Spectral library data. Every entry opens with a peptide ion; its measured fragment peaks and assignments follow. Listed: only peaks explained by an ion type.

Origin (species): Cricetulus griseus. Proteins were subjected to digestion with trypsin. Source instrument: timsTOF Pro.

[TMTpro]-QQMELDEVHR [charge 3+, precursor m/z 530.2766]
mz 110.0730 intens 999 imm H
mz 561.3310 intens 445 b(2)
mz 433.2720 intens 420 b(1)
mz 175.1200 intens 176 y(1)
mz 655.3120 intens 176 y(5)
mz 768.4000 intens 136 y(6)
mz 533.3370 intens 121 a(2)
mz 897.4420 intens 115 y(7)
mz 405.2790 intens 104 a(1)
mz 879.4260 intens 95 y(7)-H2O
mz 540.2900 intens 90 y(4)
mz 821.4160 intens 79 b(4)
mz 295.1540 intens 77 y(2)-NH3
mz 411.2440 intens 62 y(3)
mz 664.3860 intens 62 a(3)
mz 305.2130 intens 61 intact tag
mz 692.3730 intens 54 b(3)
mz 638.2820 intens 51 y(5)-NH3
Estimated confidence: firm